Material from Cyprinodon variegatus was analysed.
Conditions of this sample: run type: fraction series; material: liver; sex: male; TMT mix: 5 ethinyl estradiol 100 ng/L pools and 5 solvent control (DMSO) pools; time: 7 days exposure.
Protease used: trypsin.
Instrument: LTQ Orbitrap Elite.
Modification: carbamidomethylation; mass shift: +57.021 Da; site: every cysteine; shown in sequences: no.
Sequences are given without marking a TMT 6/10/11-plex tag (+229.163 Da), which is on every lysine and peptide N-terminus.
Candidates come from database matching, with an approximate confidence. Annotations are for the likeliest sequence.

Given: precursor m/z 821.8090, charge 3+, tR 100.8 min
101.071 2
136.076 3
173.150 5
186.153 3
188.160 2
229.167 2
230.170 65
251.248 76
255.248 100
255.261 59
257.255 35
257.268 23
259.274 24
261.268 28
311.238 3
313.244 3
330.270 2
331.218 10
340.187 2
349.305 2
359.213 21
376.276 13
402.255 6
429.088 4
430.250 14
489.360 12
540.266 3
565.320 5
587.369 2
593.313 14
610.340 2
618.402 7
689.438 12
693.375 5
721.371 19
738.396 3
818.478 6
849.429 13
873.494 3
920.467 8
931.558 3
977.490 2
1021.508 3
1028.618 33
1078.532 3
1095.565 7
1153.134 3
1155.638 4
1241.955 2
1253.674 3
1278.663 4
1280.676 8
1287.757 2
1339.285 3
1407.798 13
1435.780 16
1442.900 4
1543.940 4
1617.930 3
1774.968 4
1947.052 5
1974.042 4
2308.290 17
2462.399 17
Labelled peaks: 101.071 imm(Q), 136.076 imm(Y), 230.170 tag ion, 331.218 a1, 340.187 int(PLE), 359.213 b1, 376.276 y1, 402.255 a2, 430.250 b2, 489.360 y2, 540.266 int(PLEAE), 565.320 a3, 587.369 int(ATGK), 593.313 b3, 618.402 y3, 689.438 y4, 693.375 a4, 721.371 b4, 818.478 y5, 849.429 b5, 920.467 b6, 931.558 y6, 1021.508 b7, 1028.618 y7, 1078.532 b8, 1407.798 a9, 1435.780 b9, 1442.900 y9, 1543.940 y10, 1774.968 b12
Peptide matches:
  EAYQQATGKPLEAELK	99%
PTMs: only the fixed ones | Chemical formula: C102[13C]12H186N23[15N]3O33 | Calculated monoisotopic mass: 2462.3989 Da | Error: +2.5 ppm | Explained intensity: 41% | Bonds covered: 15 of 15 | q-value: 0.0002 | Species: Cyprinodon variegatus | Order not fixed by the main ion series: none